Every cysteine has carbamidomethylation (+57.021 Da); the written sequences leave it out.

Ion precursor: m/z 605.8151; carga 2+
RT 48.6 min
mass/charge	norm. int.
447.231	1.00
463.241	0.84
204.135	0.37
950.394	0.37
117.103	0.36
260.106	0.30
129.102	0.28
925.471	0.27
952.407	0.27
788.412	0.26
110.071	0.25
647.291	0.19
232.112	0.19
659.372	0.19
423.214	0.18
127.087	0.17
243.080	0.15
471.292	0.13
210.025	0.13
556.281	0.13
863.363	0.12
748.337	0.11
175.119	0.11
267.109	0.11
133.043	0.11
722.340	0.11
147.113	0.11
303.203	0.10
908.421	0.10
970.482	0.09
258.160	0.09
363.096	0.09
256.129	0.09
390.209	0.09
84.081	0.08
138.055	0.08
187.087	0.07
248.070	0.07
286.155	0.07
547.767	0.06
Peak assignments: [(147.113, "y1"), (204.135, "y2"), (303.203, "y3"), (471.292, "y5"), (659.372, "y7"), (788.412, "y8"), (925.471, "y9"), (463.241, "y9^2+"), (556.281, "y10^2+"), (286.155, "b2"), (423.214, "b3"), (908.421, "b8"), (129.102, "y1-H2O"), (547.767, "y10-NH3^2+"), (258.160, "a2"), (256.129, "int SPA"), (267.109, "int HE"), (84.081, "imm. K-NH3"), (110.071, "imm. H")]
Suggested sequence: VWHETSPAVGK (99%)
Mods: none
Mass error: +1.2 ppm
Source protein: Alkyl hydroperoxide reductase C (ahpC, Q02UU0)
Residues: 81-91
Protein's organism: Pseudomonas aeruginosa
Order not shown by the fragments: T5-S6, P7-A8

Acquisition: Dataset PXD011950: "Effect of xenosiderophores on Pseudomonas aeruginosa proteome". Species sampled: Pseudomonas aeruginosa PAO1. Sample conditions: strain: PAO1; material: cell lysate; medium: iron-starvation medium. Proteins were cut into peptides with trypsin. MS/MS acquired on Q Exactive.